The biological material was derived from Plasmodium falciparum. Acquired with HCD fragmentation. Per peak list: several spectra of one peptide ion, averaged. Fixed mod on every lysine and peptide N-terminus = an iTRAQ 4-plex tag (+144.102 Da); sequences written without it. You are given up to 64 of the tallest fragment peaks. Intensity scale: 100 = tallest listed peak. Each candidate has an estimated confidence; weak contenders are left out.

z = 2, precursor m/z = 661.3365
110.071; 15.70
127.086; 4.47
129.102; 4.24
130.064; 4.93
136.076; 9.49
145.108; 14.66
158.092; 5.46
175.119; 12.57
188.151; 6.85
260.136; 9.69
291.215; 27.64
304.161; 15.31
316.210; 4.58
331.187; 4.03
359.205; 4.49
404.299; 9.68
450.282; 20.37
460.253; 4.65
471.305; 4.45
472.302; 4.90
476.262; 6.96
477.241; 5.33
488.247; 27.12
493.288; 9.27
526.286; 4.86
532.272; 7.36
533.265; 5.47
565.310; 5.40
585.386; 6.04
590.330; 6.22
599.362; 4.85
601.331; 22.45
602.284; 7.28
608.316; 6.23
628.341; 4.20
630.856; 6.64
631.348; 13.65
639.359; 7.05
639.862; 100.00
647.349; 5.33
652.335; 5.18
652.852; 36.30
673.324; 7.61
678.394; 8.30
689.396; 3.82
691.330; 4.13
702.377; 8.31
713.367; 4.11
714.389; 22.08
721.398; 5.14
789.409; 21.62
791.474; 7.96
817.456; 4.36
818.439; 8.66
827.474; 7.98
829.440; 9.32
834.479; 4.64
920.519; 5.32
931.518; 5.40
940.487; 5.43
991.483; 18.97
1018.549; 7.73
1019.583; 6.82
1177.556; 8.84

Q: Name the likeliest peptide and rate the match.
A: WW(ox)SAVVEER, 0.99

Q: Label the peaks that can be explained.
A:
- 145.11: tag ion
- 158.09: y1-NH3+
- 175.12: y1+
- 304.16: y2+
- 331.19: b1+
- 532.27: y4+
- 533.27: b2+
- 602.28: b3-H2O+
- 631.35: y5+
- 652.34: parent-H2O++
- 673.32: b4-H2O+
- 691.33: b4+
- 702.38: y6+
- 789.41: y7+
- 991.48: y8+

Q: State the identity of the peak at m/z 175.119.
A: The peak at m/z 175.119 comes from y1+, that is, the last residue (R), charge 1+.

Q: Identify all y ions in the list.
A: y1, y2, y4, y5, y6, y7 and y8.

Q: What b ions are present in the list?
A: b1, b2 and b4.